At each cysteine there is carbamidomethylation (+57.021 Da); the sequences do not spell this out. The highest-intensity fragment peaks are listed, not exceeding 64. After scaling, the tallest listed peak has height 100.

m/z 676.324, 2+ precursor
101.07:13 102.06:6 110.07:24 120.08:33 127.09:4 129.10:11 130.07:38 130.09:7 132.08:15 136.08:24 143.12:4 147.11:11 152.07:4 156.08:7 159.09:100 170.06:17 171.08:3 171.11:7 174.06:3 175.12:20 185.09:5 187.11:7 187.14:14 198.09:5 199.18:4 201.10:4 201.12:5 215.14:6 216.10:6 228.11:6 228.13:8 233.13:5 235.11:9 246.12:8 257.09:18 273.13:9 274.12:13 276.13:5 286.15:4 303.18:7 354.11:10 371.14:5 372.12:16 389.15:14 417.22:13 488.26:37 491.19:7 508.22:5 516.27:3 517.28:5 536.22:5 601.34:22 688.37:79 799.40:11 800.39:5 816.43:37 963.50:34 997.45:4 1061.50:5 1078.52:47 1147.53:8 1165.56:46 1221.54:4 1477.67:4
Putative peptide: WSDFQSLANQR 99%
Explained intensity: 63%
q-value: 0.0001
From protein: Spectrin beta chain (sptbn2, A0AB32TRJ9)
Species: Danio rerio
Labelled peaks: 175.12 is y1; 303.18 is y2; 417.22 is y3; 488.26 is y4; 601.34 is y5; 688.37 is y6; 816.43 is y7; 963.50 is y8; 1078.52 is y9; 1165.56 is y10; 274.12 is b2; 389.15 is b3; 536.22 is b4; 286.15 is y2-NH3; 799.40 is y7-NH3; 1061.50 is y9-NH3; 371.14 is b3-H2O; 246.12 is a2; 508.22 is a4; 198.09 is internal QS-H2O; 201.12 is internal SL; 216.10 is internal QS; 276.13 is internal FQ; 101.07 is immonium Q; 120.08 is immonium F; 159.09 is immonium W

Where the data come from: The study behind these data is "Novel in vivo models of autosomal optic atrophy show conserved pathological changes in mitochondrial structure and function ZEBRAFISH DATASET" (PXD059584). Organism(s): Danio rerio. Conditions of this sample: material: larval heads. Proteolytic enzyme: trypsin. Which instrument? Q Exactive. Fragment peaks have been charge-reduced to 1+ wherever their charge could be determined.